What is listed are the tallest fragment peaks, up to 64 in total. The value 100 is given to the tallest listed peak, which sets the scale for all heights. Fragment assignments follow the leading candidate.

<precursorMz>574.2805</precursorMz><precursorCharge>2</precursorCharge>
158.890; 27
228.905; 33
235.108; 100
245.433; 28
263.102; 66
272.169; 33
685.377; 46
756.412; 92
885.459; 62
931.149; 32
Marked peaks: a2 = 235.108 | y7 = 756.412 | b2 = 263.102 | y8 = 885.459 | y6 = 685.377 | y2 = 272.169
Sequence: DFEAGGWIPR
Posterior probability: 90%
Modifications: none
Formula: C53H74N14O15
Calculated mass: 1146.5458 Da
Precursor mass error: +0.6 ppm
Intensity explained: 77%
Bond coverage: 4 of 9
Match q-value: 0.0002
From protein: YbhB/YbcL family Raf kinase inhibitor-like protein (CPZ25_014495, A0A4P9CCA2)
Residues the ladder does not order: D1-F2, G5-I8, P9-R10

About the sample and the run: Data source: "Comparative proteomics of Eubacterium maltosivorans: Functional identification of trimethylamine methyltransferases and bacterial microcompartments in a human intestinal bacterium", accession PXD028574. The sample is from Eubacterium maltosivorans. enzyme=trypsin. For these measurements the instrument was Orbitrap Exploris 480 and fragmentation was done by HCD.